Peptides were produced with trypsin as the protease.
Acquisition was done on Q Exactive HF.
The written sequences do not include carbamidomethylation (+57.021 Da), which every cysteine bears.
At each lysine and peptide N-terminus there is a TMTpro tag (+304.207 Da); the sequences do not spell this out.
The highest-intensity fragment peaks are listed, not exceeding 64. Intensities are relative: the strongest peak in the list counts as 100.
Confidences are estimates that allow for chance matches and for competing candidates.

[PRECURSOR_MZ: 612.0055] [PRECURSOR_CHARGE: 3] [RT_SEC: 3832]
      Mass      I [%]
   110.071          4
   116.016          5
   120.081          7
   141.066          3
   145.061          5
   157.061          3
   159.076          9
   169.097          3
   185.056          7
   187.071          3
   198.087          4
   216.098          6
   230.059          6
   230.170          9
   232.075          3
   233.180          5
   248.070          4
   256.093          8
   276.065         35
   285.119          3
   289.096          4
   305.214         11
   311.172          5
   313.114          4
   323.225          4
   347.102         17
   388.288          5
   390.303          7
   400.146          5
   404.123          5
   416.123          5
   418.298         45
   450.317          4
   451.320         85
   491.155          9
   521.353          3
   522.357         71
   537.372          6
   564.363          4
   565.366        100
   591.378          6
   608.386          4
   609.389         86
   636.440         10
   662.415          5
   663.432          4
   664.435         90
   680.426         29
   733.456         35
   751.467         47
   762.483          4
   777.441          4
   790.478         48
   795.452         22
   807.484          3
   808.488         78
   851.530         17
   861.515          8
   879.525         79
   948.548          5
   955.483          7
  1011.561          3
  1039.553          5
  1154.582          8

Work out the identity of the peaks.
b2	565.366
b3	664.435
y3	609.389
y1	451.320
b6	879.525
b5	808.488
y2	522.357
b5-H2O	790.478
b4	751.467
b1	418.298
internal CD	276.065
b4-H2O	733.456
y4	680.426
y5	795.452
internal ACD	347.102
a6	851.530
cleaved tag	305.214
a3	636.440
internal AS	159.076
b8	1154.582
b6-H2O	861.515
immonium F	120.081
a1	390.303
y6	955.483
y3-H2O	591.378
a2	537.372
internal SGA	216.098
internal SG	145.061
internal GACD	404.123
b7	1039.553
y4-H2O	662.415
internal CD-CO	248.070
internal GAC	289.096
y5-H2O	777.441
internal SGA-H2O	198.087
internal DA	187.071
internal AC	232.075
a7	1011.561
internal AS-H2O	141.066

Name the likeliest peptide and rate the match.
#1 LFVSGACDASAK (prob. 0.99)

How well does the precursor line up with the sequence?
Calculated m/z: 612.0057; error: -0.3 ppm.

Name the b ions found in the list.
b1, b2, b3, b4, b5, b6, b7 and b8.